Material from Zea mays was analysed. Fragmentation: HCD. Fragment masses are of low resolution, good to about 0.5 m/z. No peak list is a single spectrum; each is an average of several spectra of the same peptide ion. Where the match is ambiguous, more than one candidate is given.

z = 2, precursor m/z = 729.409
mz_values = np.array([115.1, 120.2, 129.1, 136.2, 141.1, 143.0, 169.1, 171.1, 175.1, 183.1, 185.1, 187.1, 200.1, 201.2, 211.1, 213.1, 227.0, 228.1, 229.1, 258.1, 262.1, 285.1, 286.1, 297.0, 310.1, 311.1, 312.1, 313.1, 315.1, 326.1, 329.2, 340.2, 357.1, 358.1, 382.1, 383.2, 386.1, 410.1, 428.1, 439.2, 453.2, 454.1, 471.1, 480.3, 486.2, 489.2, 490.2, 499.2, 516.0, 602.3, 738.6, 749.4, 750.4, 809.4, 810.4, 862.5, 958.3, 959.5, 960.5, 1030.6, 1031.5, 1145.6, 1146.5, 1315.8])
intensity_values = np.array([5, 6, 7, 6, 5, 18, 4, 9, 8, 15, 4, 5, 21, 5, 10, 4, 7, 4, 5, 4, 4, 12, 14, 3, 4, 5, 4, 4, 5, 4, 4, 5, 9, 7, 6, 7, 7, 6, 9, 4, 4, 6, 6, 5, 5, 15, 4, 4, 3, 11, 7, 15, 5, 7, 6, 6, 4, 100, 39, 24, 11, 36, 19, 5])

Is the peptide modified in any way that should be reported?
No reportable modification.

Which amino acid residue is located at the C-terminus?
R, that is, arginine.

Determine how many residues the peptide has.
A total of 15 residues.

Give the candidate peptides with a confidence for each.
AAGLDAPLFLGAVSR, almost certain, 99%

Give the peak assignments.
y9	959.5
y9 M+1	960.5
y11	1145.6
y10	1030.6
b3	200.1
y11 M+1	1146.5
b2	143.0
y5	489.2
y7	749.4
a4	285.1
y6	602.3
y10 M+1	1031.5
b5	428.1
y1	175.1
b5-H2O	410.1
y8	862.5
y13	1315.8
y9^2+	480.3
y7 M+1	750.4
a2	115.1
b4	313.1
b6	499.2
y5 M+1	490.2
y2	262.1

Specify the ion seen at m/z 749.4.
The peak at m/z 749.4 is y7: the last 7 residues (FLGAVSR), charge 1+.

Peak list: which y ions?
y1, y2, y5, y6, y7, y8, y9, y10, y11 and y13.